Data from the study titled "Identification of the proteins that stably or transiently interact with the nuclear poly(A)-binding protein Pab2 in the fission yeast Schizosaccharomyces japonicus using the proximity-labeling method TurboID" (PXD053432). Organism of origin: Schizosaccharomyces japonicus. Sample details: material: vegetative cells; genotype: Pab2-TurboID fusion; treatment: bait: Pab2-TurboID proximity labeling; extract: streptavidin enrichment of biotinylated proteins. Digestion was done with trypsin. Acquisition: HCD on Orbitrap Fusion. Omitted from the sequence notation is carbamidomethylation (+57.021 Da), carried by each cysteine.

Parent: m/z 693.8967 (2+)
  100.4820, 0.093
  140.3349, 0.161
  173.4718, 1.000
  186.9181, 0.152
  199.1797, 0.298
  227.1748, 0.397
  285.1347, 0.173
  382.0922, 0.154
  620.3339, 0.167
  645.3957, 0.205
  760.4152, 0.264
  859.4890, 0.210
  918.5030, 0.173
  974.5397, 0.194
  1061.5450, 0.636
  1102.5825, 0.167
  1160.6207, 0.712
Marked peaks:
  645.40 y6+
  760.42 y7+
  859.49 y8+
  1061.55 y10+
  1160.62 y11+
  227.17 b2+
  199.18 a2+
Putative peptide: LIVSDVDGTLLNK, 0.90
Elemental formula: C61H107N15O21
Precursor mass error: +1.6 ppm
Intensity explained: 53%
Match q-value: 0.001
Protein's organism: Schizosaccharomyces japonicus
Precursor neutral mass: 1385.779 Da